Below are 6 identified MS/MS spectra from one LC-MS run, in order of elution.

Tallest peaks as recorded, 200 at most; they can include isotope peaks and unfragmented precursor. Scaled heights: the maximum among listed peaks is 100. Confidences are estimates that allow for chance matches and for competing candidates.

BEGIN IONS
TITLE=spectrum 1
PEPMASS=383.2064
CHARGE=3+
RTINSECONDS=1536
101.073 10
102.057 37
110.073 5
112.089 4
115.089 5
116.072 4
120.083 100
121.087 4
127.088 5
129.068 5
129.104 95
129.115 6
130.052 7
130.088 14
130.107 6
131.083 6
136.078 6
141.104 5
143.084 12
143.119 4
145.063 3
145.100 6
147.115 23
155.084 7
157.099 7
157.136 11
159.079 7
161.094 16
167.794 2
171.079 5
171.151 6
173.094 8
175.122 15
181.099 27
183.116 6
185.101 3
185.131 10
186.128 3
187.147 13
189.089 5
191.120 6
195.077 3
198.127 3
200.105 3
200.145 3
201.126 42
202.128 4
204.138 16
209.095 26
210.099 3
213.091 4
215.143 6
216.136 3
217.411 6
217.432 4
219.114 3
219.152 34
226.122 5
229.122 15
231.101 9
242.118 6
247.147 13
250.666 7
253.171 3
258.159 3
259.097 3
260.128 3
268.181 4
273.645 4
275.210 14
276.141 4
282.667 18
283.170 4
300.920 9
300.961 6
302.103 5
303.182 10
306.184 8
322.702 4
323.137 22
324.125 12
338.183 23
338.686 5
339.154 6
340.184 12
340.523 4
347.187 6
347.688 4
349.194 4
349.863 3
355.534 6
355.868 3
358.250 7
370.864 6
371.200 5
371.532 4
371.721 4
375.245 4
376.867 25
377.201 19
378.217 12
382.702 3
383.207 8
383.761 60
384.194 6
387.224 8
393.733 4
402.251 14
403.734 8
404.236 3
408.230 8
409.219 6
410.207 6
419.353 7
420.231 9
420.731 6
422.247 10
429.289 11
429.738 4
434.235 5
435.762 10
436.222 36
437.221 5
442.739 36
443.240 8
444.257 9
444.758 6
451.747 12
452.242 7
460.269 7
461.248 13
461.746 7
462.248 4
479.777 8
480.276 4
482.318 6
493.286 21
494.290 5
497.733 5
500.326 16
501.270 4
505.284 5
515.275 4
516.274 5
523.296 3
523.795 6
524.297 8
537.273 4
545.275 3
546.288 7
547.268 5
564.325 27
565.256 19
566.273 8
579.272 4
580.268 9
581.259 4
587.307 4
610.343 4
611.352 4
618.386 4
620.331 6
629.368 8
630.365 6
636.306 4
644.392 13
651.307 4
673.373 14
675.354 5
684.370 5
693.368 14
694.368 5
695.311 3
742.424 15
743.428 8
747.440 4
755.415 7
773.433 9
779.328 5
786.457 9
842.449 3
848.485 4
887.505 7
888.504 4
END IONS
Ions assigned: 147.115 = y_1; 275.210 = y_2; 422.247 = y_3; 493.286 = y_4; 247.147 = y_4++; 564.325 = y_5; 282.667 = y_5++; 693.368 = y_6; 347.187 = y_6++; 403.734 = y_7++; 461.248 = y_8++; 340.184 = y_9+++; 226.122 = b_2; 129.104 = y_1-H2O; 130.088 = y_1-NH3; 358.250 = y_3-CH4SO; 404.236 = y_3-H2O; 429.289 = y_4-CH4SO; 500.326 = y_5-CH4SO; 250.666 = y_5-CH4SO++; 629.368 = y_6-CH4SO; 675.354 = y_6-H2O; 338.183 = y_6-H2O++; 452.242 = y_8-H2O++; 209.095 = b_2-NH3; 323.137 = b_3-H2O; 324.125 = b_3-NH3; 436.222 = b_4-H2O; 636.306 = b_6-H2O; 101.073 = a_1; 198.127 = a_2; 376.867 = parent-H2O+++; 102.057 = imm. E; 210.099 = b_2-NH3 13C; 283.170 = y_5++ 13C; 338.686 = y_6-H2O++ 13C; 347.688 = y_6++ 13C; 377.201 = parent-H2O+++ 13C; 461.746 = y_8++ 13C; 462.248 = y_8++ 13C2; 494.290 = y_4 13C; 630.365 = y_6-CH4SO 13C; 694.368 = y_6 13C
Sequence: QPDLEAAM(ox)KK at M+1 (prob. 0.99)
Molecular formula: C48H83N13O17S | Organism: Carnobacterium divergens

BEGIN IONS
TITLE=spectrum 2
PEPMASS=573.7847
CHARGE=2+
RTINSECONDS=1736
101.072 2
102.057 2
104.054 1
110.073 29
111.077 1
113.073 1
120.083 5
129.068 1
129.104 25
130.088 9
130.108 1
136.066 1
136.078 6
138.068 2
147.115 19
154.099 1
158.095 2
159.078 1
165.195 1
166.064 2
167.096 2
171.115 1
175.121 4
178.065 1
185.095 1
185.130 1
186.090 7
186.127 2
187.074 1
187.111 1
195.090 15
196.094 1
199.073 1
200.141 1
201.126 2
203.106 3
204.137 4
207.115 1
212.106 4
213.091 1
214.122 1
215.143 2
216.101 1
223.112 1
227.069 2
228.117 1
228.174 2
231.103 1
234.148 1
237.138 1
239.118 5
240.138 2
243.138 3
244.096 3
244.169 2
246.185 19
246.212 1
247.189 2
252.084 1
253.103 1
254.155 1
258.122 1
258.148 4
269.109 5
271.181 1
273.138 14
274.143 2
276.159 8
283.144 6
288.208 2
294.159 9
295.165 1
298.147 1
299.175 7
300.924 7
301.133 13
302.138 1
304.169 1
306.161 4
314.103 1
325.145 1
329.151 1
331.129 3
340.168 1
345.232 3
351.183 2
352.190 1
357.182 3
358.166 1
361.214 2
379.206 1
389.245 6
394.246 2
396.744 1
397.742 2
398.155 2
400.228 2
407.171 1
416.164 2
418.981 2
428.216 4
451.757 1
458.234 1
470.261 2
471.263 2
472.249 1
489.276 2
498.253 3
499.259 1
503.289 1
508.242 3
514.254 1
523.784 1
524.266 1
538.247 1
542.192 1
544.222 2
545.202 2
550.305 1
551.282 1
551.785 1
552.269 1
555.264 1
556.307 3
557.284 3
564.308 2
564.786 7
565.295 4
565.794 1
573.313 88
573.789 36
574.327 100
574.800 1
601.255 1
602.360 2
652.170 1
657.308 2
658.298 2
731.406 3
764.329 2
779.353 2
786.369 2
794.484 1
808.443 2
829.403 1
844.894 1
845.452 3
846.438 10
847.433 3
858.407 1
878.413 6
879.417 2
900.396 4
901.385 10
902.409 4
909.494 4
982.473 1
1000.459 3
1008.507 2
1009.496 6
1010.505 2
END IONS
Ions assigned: 147.115 = y_1; 246.185 = y_2; 361.214 = y_3; 489.276 = y_4; 602.360 = y_5; 731.406 = y_6; 846.438 = y_7; 1009.496 = y_8; 301.133 = b_2; 416.164 = b_3; 545.202 = b_4; 658.298 = b_5; 901.385 = b_7; 1000.459 = b_8; 129.104 = y_1-H2O; 130.088 = y_1-NH3; 228.174 = y_2-H2O; 471.263 = y_4-H2O; 472.249 = y_4-NH3; 829.403 = y_7-NH3; 398.155 = b_3-H2O; 273.138 = a_2; 564.786 = parent-H2O++; 357.182 = int IQD; 358.166 = int N(deam)EI; 101.072 = imm. Q; 102.057 = imm. E; 110.073 = imm. H; 136.078 = imm. Y; 111.077 = imm. H 13C; 130.108 = y_1-H2O 13C; 247.189 = y_2 13C; 274.143 = a_2 13C; 302.138 = b_2 13C; 1010.505 = y_8 13C
Sequence: HYN(deam)EIQDVK (prob. 0.99)
Molecular formula: C50H75N13O18

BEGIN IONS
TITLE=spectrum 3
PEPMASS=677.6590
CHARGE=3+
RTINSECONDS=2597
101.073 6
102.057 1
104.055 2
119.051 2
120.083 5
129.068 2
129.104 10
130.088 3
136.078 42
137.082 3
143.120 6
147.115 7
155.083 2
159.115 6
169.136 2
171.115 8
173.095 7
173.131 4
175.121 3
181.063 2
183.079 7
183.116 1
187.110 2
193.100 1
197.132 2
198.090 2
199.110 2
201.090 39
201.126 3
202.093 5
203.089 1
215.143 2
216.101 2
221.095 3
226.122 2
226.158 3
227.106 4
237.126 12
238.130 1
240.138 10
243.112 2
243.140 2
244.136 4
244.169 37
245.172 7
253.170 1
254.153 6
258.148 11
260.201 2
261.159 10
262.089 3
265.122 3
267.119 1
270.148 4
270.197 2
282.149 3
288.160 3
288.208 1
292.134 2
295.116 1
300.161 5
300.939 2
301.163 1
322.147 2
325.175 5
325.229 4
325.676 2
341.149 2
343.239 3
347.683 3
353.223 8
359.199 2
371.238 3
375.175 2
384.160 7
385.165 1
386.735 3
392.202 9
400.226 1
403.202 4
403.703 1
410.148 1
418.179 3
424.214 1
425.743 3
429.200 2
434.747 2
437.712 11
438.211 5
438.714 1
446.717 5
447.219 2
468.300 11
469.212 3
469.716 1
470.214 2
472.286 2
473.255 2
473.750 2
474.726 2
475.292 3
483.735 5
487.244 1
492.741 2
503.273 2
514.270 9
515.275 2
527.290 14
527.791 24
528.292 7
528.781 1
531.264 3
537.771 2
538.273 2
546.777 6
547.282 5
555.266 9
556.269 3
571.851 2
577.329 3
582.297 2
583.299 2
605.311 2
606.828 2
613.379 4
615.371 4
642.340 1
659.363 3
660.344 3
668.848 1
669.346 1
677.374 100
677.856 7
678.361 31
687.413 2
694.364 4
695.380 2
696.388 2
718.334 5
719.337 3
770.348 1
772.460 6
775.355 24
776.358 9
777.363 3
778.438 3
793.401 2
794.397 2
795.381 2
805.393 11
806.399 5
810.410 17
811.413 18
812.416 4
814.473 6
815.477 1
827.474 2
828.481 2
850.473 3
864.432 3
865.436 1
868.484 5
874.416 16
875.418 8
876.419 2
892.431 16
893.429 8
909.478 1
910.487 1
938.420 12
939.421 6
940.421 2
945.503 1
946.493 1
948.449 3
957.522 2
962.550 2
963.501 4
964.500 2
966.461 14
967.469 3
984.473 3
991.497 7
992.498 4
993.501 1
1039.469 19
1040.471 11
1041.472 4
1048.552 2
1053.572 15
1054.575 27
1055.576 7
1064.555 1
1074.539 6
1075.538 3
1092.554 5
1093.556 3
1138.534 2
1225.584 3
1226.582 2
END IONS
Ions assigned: 147.115 = y_1; 261.159 = y_2; 392.202 = y_3; 555.266 = y_4; 718.334 = y_5; 775.355 = y_6; 938.420 = y_7; 1039.469 = y_8; 1138.534 = y_9; 1225.584 = y_10; 270.197 = b_2; 514.270 = b_4; 805.393 = b_6; 403.202 = b_6++; 892.431 = b_7; 446.717 = b_7++; 991.497 = b_8; 1092.554 = b_9; 546.777 = b_9++; 129.104 = y_1-H2O; 130.088 = y_1-NH3; 244.136 = y_2-NH3; 375.175 = y_3-NH3; 253.170 = b_2-NH3; 874.416 = b_7-H2O; 437.712 = b_7-H2O++; 487.244 = b_8-H2O++; 1074.539 = b_9-H2O; 537.771 = b_9-H2O++; 864.432 = a_7; 963.501 = a_8; 1064.555 = a_9; 270.148 = int SVT-H2O; 288.160 = int SVT; 384.160 = int YGY; 101.073 = imm. Q; 102.057 = imm. E; 104.055 = imm. M; 136.078 = imm. Y; 137.082 = imm. Y 13C; 385.165 = int YGY 13C; 403.703 = b_6++ 13C; 438.211 = b_7-H2O++ 13C; 438.714 = b_7-H2O++ 13C2; 447.219 = b_7++ 13C; 515.275 = b_4 13C; 538.273 = b_9-H2O++ 13C; 547.282 = b_9++ 13C; 556.269 = y_4 13C; 719.337 = y_5 13C; 776.358 = y_6 13C; 777.363 = y_6 13C2; 806.399 = b_6 13C; 865.436 = a_7 13C; 875.418 = b_7-H2O 13C; 876.419 = b_7-H2O 13C2; 893.429 = b_7 13C; 939.421 = y_7 13C; 940.421 = y_7 13C2; 964.500 = a_8 13C; 992.498 = b_8 13C; 993.501 = b_8 13C2; 1040.471 = y_8 13C; 1041.472 = y_8 13C2; 1075.538 = b_9-H2O 13C; 1093.556 = b_9 13C; 1226.582 = y_10 13C
Sequence: IREDYQSVTYGYYMNK at M+1 (prob. 0.99)
Molecular formula: C91H132N22O29S | Organism: Carnobacterium divergens

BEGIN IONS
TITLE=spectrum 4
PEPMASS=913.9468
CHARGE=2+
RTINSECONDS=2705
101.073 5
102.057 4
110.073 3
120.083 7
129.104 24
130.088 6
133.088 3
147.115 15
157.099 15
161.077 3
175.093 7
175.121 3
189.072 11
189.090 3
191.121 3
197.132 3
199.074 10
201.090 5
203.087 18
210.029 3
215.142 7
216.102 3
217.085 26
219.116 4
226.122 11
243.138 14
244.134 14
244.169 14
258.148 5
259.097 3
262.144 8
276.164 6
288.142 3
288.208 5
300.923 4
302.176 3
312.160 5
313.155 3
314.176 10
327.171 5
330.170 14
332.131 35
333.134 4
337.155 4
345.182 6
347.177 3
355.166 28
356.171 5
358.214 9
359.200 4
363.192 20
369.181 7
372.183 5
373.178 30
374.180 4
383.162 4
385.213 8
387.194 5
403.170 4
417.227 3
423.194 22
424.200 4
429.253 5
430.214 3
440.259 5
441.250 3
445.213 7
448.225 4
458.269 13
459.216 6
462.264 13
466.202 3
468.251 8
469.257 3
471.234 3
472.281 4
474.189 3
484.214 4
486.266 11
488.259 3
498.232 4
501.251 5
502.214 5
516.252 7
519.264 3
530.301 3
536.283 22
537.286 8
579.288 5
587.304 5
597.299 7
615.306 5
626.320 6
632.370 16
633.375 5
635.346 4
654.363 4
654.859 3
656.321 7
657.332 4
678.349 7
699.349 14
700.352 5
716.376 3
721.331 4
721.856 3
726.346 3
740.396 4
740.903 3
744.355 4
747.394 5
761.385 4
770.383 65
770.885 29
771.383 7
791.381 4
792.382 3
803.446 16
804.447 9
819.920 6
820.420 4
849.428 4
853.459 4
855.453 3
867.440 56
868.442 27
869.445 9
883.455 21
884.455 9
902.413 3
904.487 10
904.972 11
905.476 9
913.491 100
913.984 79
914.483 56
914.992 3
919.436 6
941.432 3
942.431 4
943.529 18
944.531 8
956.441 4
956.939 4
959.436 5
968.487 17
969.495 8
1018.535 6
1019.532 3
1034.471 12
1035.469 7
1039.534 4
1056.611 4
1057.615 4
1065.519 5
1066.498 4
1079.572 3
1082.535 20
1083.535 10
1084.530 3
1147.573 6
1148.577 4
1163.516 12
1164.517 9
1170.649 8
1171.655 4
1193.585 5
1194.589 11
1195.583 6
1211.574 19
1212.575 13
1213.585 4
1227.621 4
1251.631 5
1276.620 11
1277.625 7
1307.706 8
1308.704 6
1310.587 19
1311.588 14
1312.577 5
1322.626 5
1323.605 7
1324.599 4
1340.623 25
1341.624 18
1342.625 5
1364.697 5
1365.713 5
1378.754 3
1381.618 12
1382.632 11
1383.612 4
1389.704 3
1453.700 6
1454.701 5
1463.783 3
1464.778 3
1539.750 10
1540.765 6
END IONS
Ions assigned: 147.115 = y_1; 423.194 = y_3; 536.283 = y_4; 699.349 = y_5; 770.383 = y_6; 867.440 = y_7; 968.487 = y_8; 1082.535 = y_9; 1211.574 = y_10; 1340.623 = y_11; 1453.700 = y_12; 157.099 = b_2; 244.134 = b_3; 373.178 = b_4; 486.266 = b_5; 615.306 = b_6; 744.355 = b_7; 959.436 = b_9; 130.088 = y_1-NH3; 258.148 = y_2-H2O; 359.200 = y_3-CH4SO; 472.281 = y_4-CH4SO; 635.346 = y_5-CH4SO; 803.446 = y_7-CH4SO; 849.428 = y_7-H2O; 904.487 = y_8-CH4SO; 1018.535 = y_9-CH4SO; 1065.519 = y_9-NH3; 1147.573 = y_10-CH4SO; 1276.620 = y_11-CH4SO; 1322.626 = y_11-H2O; 1323.605 = y_11-NH3; 1389.704 = y_12-CH4SO; 226.122 = b_3-H2O; 355.166 = b_4-H2O; 468.251 = b_5-H2O; 597.299 = b_6-H2O; 726.346 = b_7-H2O; 941.432 = b_9-H2O; 129.104 = a_2; 345.182 = a_4; 458.269 = a_5; 312.160 = int SEI-H2O; 313.155 = int NTP; 330.170 = int SEI; 372.183 = int EIE; 459.216 = int SEIE; 474.189 = int EENT; 721.331 = int PAYLM(ox)E; 102.057 = imm. E; 356.171 = b_4-H2O 13C; 374.180 = b_4 13C; 424.200 = y_3 13C; 469.257 = b_5-H2O 13C; 537.286 = y_4 13C; 700.352 = y_5 13C; 771.383 = y_6 13C; 804.447 = y_7-CH4SO 13C; 868.442 = y_7 13C; 869.445 = y_7 13C2; 942.431 = b_9-H2O 13C; 969.495 = y_8 13C; 1019.532 = y_9-CH4SO 13C; 1083.535 = y_9 13C; 1084.530 = y_9 13C2; 1148.577 = y_10-CH4SO 13C; 1212.575 = y_10 13C; 1213.585 = y_10 13C2; 1277.625 = y_11-CH4SO 13C; 1324.599 = y_11-NH3 13C; 1341.624 = y_11 13C; 1342.625 = y_11 13C2; 1454.701 = y_12 13C
Sequence: GVSEIEENTPAYLM(ox)EK at M+1 (prob. 0.99)
Molecular formula: C78H124N18O30S

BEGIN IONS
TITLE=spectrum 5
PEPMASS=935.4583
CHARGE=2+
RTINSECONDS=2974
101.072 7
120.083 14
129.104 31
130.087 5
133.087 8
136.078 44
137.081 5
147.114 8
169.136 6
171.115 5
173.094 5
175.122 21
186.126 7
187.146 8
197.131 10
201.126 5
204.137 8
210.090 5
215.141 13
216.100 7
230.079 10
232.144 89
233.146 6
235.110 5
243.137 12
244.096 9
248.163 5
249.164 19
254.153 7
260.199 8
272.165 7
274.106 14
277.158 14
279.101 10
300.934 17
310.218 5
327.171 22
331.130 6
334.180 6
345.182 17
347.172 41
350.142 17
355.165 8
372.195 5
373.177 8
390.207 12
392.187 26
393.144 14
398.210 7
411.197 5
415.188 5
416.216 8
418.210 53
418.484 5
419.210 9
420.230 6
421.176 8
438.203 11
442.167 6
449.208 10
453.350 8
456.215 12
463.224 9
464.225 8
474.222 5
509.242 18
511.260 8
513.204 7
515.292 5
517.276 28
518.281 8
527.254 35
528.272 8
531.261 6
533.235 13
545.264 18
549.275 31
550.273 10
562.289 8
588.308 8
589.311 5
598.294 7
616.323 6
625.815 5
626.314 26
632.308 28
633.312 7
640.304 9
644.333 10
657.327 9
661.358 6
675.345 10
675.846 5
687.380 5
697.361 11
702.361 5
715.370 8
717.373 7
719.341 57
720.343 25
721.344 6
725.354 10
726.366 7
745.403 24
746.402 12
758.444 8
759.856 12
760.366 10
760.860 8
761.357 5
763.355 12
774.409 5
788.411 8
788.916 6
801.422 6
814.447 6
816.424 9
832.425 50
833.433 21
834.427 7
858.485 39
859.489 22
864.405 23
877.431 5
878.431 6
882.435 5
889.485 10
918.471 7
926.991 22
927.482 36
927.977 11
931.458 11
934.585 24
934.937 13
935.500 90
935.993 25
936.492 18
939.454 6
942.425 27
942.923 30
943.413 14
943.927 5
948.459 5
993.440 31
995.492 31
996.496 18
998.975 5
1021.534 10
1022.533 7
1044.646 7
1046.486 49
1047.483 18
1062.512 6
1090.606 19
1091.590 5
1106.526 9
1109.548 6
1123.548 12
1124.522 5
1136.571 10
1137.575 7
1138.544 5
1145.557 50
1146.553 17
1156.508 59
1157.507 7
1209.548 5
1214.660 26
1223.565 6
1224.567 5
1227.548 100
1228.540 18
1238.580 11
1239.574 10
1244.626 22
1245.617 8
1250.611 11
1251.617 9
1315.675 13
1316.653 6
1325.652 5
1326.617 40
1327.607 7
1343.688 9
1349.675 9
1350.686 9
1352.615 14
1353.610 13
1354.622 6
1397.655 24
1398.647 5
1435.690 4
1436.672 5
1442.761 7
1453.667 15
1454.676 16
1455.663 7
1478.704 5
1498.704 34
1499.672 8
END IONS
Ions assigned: 175.122 = y_1; 588.308 = y_5; 687.380 = y_6; 816.424 = y_7; 931.458 = y_8; 1046.486 = y_9; 1145.557 = y_10; 1244.626 = y_11; 1315.675 = y_12; 277.158 = b_2; 392.187 = b_3; 725.354 = b_6; 939.454 = b_8; 249.164 = a_2; 697.361 = a_6; 136.078 = imm. Y; 137.081 = imm. Y 13C; 589.311 = y_5 13C; 1047.483 = y_9 13C; 1146.553 = y_10 13C
Sequence: LYDYAVVN(deam)DEVENAVR (prob. 0.90)
Molecular formula: C82H124N20O30 | Organism: Carnobacterium divergens

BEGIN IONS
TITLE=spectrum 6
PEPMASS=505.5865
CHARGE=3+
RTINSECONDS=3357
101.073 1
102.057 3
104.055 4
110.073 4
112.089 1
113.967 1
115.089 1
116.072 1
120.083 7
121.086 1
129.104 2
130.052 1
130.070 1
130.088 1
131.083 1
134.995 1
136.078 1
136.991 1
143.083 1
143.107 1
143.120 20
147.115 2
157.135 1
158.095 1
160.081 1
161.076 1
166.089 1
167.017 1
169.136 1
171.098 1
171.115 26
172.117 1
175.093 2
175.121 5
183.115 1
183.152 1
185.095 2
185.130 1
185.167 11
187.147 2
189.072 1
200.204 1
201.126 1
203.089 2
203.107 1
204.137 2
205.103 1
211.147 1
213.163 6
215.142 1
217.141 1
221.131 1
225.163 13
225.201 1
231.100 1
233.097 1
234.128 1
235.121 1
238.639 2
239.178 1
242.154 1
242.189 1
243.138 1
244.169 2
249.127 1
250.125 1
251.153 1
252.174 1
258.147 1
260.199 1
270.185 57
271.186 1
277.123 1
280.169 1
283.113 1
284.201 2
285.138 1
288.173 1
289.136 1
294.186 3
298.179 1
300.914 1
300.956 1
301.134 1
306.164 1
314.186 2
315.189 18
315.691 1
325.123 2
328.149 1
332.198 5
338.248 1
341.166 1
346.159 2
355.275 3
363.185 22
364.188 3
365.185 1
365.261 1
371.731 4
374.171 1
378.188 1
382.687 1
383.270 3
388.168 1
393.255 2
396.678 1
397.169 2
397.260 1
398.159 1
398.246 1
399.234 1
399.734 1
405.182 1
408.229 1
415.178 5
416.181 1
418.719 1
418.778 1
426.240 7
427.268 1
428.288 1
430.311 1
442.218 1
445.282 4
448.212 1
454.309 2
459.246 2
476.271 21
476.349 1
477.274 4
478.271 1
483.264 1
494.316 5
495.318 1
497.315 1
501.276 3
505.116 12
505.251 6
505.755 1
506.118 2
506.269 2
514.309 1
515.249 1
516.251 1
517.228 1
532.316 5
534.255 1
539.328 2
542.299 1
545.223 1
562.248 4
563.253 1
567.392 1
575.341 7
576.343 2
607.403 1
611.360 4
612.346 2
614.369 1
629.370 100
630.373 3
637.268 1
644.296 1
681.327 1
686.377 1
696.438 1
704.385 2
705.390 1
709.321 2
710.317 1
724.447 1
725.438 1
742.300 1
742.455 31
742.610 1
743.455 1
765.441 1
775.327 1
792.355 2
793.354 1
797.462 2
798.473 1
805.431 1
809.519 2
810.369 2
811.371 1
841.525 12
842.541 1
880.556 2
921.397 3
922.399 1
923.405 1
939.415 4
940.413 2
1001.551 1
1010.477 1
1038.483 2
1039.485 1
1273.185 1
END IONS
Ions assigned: 175.121 = y_1; 306.164 = y_2; 363.185 = y_3; 476.271 = y_4; 238.639 = y_4++; 575.341 = y_5; 288.173 = y_5++; 704.385 = y_6; 805.431 = y_7; 415.178 = b_3; 562.248 = b_4; 709.321 = b_5; 810.369 = b_6; 939.415 = b_7; 1038.483 = b_8; 158.095 = y_1-NH3; 289.136 = y_2-NH3; 346.159 = y_3-NH3; 459.246 = y_4-NH3; 686.377 = y_6-H2O; 397.169 = b_3-H2O; 545.223 = b_4-NH3; 792.355 = b_6-H2O; 396.678 = b_6-H2O++; 921.397 = b_7-H2O; 250.125 = a_2; 534.255 = a_4; 681.327 = a_5; 505.251 = parent+++; 270.185 = int VLG; 102.057 = imm. E; 104.055 = imm. M; 110.073 = imm. H; 112.089 = imm. R-NH3; 120.083 = imm. F; 136.078 = imm. Y; 121.086 = imm. F 13C; 271.186 = int VLG 13C; 364.188 = y_3 13C; 416.181 = b_3 13C; 477.274 = y_4 13C; 563.253 = b_4 13C; 576.343 = y_5 13C; 705.390 = y_6 13C; 793.354 = b_6-H2O 13C; 811.371 = b_6 13C; 922.399 = b_7-H2O 13C; 923.405 = b_7-H2O 13C2; 940.413 = b_7 13C; 1039.485 = b_8 13C
Sequence: NYHFFTEVLGMR at M+1 (prob. 0.99)
Molecular formula: C70H100N18O18S

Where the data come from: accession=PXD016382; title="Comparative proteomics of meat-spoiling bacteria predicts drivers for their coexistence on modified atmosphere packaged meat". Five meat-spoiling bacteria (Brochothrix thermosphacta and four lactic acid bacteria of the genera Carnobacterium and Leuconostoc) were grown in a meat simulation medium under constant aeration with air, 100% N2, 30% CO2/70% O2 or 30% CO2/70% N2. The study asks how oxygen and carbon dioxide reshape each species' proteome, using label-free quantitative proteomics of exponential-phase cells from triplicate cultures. Experimental condition: material: bacterial cells; medium: meat simulation medium; time: exponential growth phase. Protease for the digest: trypsin. The instrument in this experiment was Q Exactive HF-X; ions were fragmented by HCD.